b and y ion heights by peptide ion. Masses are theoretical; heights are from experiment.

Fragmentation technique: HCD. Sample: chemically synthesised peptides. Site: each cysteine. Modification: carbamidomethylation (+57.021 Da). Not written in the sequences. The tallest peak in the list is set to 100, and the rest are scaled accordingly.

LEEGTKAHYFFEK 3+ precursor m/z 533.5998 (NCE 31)
147.113|15% y1
243.134|47% b2
276.155|7% y2
372.177|3% b3
423.224|9% y3
429.198|1% b4
433.722|2% b8++
435.711|2% y6++
471.229|2% y7++
515.254|4% b9++
535.277|7% y8++
570.292|10% y4
585.801|6% y9++
588.788|2% b10++
614.311|38% y10++
658.341|1% b6
662.322|2% b11++
678.833|100% y11++
726.843|2% b12++
729.378|1% b7
733.356|12% y5
743.354|67% y12++
866.437|1% b8
870.414|9% y6
941.452|10% y7
1069.547|2% y8
1227.616|1% y10

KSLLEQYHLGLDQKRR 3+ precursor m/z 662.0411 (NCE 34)
175.119|65% y1
216.134|8% b2
294.190|21% y4++
329.218|5% b3
331.220|2% y2
351.704|3% y5++
436.757|3% y7++
493.299|7% y8++
500.267|4% b8++
561.828|17% y9++
587.374|22% y4
643.360|18% y10++
699.375|15% b12++
707.389|30% y11++
763.404|18% b13++
771.910|53% y12++
828.452|55% y13++
862.467|4% b7
884.995|44% y14++
928.510|100% y15++

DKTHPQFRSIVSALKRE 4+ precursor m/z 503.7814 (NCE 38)
148.060|11% y1
244.129|8% b2
273.174|5% y4++
304.162|6% y2
308.692|4% y5++
345.177|4% b3
352.208|9% y6++
366.521|4% b9+++
401.743|3% y7++
404.216|2% b10+++
432.257|29% y3
482.236|10% b4
510.963|20% y13+++
545.341|22% y4
549.278|4% b9++
556.650|15% y14+++
570.321|3% b15+++
590.332|6% y15+++
605.820|7% b10++
616.378|13% y5
653.385|11% y11++
655.354|6% b11++
698.870|4% b12++
703.410|34% y6
717.415|16% y12++
734.389|2% b13++
765.941|100% y13++
802.478|7% y7
834.471|2% y14++
1002.594|3% y9

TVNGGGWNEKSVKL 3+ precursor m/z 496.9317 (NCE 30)
132.102|26% y1
201.123|48% b2
260.197|42% y2
315.166|6% b3
359.265|6% y3
446.297|11% y4
502.282|10% y8++
530.793|10% y9++
559.304|12% y10++
574.392|6% y5
587.814|45% y11++
644.836|100% y12++
817.478|12% y7